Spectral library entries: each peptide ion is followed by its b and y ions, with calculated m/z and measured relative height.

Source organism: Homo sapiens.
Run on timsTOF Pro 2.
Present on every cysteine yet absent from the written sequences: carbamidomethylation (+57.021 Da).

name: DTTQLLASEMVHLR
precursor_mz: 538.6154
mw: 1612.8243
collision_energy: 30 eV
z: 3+
msms:
- [425.262, 0.54, "y3"]
- [528.287, 1.00, "y9^2+"]
- [584.829, 0.56, "y10^2+"]
- [655.371, 0.61, "y5"]
- [784.413, 0.43, "y6"]
- [871.445, 0.52, "y7"]
- [942.483, 0.36, "y8"]
- [1168.651, 0.56, "y10"]

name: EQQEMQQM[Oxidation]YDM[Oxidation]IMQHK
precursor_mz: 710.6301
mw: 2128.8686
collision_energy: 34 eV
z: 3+
msms:
- [258.108, 0.82, "b2"]
- [284.172, 0.63, "y2"]
- [412.230, 0.45, "y3"]
- [515.210, 0.70, "b4"]
- [543.271, 0.41, "y4"]
- [614.762, 0.45, "y9^2+"]
- [656.355, 0.34, "y5"]
- [678.791, 0.24, "y10^2+"]
- [742.820, 0.80, "y11^2+"]
- [803.390, 0.98, "y6"]
- [808.340, 0.81, "y12^2+"]
- [872.862, 0.45, "y13^2+"]
- [918.417, 0.31, "y7"]
- [936.891, 1.00, "y14^2+"]
- [1081.480, 0.40, "y8"]

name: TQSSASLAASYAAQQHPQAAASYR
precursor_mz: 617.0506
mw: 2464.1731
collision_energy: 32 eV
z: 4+
msms:
- [230.114, 0.28, "b2"]
- [317.146, 0.25, "b3"]
- [425.214, 0.27, "y3"]
- [432.222, 0.24, "y8^2+"]
- [496.251, 0.28, "y4"]
- [500.752, 0.43, "y9^2+"]
- [562.247, 0.48, "b6"]
- [564.781, 0.34, "y10^2+"]
- [567.289, 0.14, "y5"]
- [628.810, 0.33, "y11^2+"]
- [638.326, 0.29, "y6"]
- [664.329, 0.36, "y12^2+"]
- [675.331, 0.39, "b7"]
- [699.847, 0.78, "y13^2+"]
- [746.368, 0.14, "b8"]
- [766.384, 0.28, "y7"]
- [781.379, 0.40, "y14^2+"]
- [817.405, 0.18, "b9"]
- [824.895, 0.41, "y15^2+"]
- [850.405, 0.20, "b17^2+"]
- [860.414, 0.81, "y16^2+"]
- [863.437, 1.00, "y8"]
- [895.932, 0.30, "y17^2+"]
- [904.437, 0.22, "b10"]
- [1000.496, 0.13, "y9"]
- [1128.554, 0.18, "y10"]

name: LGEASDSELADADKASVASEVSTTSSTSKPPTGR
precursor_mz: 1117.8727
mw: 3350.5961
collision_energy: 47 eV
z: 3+
msms:
- [430.241, 0.85, "y4"]
- [527.294, 0.58, "y5"]
- [573.251, 0.80, "b6"]
- [789.326, 0.44, "b8"]
- [930.500, 0.44, "y9"]
- [939.974, 0.80, "y19^2+"]
- [973.447, 0.44, "b10"]
- [1017.532, 0.47, "y10"]
- [1117.519, 0.48, "b23^2+"]
- [1118.580, 1.00, "y11"]
- [1306.660, 0.37, "y13"]
- [1491.213, 0.22, "y30^2+"]

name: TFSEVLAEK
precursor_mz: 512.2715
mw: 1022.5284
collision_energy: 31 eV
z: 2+
msms:
- [249.123, 0.23, "b2"]
- [276.155, 0.39, "y2"]
- [336.155, 0.23, "b3"]
- [347.193, 0.23, "y3"]
- [460.277, 0.37, "y4"]
- [465.198, 0.33, "b4"]
- [559.345, 0.20, "y5"]
- [688.388, 0.24, "y6"]
- [775.420, 1.00, "y7"]
- [877.430, 0.21, "b8"]
- [922.488, 0.18, "y8"]